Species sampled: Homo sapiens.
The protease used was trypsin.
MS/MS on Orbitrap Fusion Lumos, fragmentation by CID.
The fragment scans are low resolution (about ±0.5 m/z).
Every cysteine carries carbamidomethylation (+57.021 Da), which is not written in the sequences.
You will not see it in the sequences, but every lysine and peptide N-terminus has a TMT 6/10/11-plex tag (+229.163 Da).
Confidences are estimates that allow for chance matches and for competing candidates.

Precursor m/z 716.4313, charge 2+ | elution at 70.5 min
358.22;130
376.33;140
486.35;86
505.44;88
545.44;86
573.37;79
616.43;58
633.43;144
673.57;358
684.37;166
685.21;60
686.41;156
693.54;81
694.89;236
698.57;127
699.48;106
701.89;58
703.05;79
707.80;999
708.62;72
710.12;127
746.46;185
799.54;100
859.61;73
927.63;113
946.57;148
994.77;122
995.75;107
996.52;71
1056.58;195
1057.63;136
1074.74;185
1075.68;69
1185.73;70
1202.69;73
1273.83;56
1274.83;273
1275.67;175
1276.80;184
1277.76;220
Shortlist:
  QQSLLQEK (0.99)
PTMs: only the fixed ones
Molecular formula: C57[13C]8H112N14[15N]2O19
Calculated monoisotopic mass: 1430.8499 Da
Error: -1.3 ppm
Explained intensity: 51%
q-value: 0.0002
Protein: Glutamate-rich protein 1 (ERICH1, Q86X53)
Protein positions: 139-146
Species: Homo sapiens
Observed mass: 1430.848 Da
Residues the ladder does not order: none
Labelled peaks:
358.22 b1
376.33 y1
486.35 b2
505.44 y2
545.44 a3
573.37 b3
616.43 y3-NH3
633.43 y3
686.41 b4
707.80 parent-H2O++
746.46 y4
799.54 b5
859.61 y5
927.63 b6
946.57 y6
1056.58 b7
1074.74 y7
1075.68 y7 13C